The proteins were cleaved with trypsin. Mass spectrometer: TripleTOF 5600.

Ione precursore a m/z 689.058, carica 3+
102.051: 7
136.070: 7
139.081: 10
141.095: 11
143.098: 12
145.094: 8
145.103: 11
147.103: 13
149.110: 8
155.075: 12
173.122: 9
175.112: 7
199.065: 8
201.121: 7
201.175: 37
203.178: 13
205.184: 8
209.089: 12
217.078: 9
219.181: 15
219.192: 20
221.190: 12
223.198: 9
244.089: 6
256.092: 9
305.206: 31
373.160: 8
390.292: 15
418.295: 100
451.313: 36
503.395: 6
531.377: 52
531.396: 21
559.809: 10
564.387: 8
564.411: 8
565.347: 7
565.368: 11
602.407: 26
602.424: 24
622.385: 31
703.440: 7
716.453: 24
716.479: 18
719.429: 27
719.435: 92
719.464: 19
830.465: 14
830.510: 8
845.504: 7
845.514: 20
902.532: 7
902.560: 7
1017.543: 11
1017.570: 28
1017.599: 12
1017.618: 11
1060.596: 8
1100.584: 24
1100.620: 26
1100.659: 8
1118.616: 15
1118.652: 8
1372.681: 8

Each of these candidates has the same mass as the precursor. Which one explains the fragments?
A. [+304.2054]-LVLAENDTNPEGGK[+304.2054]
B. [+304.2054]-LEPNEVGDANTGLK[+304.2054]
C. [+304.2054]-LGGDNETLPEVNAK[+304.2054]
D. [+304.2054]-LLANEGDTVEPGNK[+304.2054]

[+304.2054]-LLANEGDTVEPGNK[+304.2054], candidate D.

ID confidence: confident
Peaks accounted for:
451.313 → y1
565.368 → y2
622.385 → y3
719.435 → y4
418.295 → b1
531.377 → b2
602.424 → b3
716.453 → b4
845.504 → b5
902.532 → b6
1017.543 → b7
1118.616 → b8
830.465 → y5-H2O
1100.584 → b8-H2O
503.395 → a2